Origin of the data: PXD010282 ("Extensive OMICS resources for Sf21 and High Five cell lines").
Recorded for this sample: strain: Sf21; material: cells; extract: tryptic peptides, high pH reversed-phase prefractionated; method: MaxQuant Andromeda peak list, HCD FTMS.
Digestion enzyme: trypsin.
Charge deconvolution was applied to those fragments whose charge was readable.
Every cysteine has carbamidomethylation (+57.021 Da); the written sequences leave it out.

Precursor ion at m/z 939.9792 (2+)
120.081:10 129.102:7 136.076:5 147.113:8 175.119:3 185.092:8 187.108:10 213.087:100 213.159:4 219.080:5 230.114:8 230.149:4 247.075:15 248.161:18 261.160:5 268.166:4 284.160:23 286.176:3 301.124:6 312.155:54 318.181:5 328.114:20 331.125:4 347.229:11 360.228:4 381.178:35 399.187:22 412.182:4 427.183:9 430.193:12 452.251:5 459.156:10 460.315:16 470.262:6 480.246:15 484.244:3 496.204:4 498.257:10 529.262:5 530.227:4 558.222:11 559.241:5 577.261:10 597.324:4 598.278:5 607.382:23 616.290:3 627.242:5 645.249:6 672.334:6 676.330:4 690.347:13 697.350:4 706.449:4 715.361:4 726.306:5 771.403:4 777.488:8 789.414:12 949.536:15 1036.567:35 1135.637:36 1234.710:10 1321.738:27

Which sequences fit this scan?
MDPDVSVVSGDAVFLVTK [confident]

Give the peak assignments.
120.081 imm. F, 129.102 y1-H2O, 147.113 y1, 219.080 a2, 230.149 y2-H2O, 247.075 b2, 248.161 y2, 268.166 int(VSV-H2O), 286.176 int(VSV), 312.155 int(PDV), 318.181 int(AVF), 328.114 int(DPD), 331.125 int(SGDA), 347.229 y3, 360.228 int(VFL), 399.187 int(PDVS), 427.183 int(DPDV), 459.156 b4, 460.315 y4, 498.257 int(PDVSV), 530.227 a5, 558.222 b5, 597.324 int(PDVSVV), 607.382 y5, 627.242 b6-H2O, 645.249 b6, 706.449 y6, 777.488 y7, 949.536 y9, 1036.567 y10, 1135.637 y11, 1234.710 y12, 1321.738 y13

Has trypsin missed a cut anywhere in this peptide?
No missed sites.

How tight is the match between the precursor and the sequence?
Error in ppm: -0.3 (calculated m/z 939.9795).

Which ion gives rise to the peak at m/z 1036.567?
The signal at m/z 1036.567 corresponds to y10, namely the last 10 residues (SGDAVFLVTK), charge 1+.

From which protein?
SFRICE_002502 (SFRICE_002502, A0A2H1W013, Spodoptera frugiperda), residues 86 to 103 (shared; other genes: 1).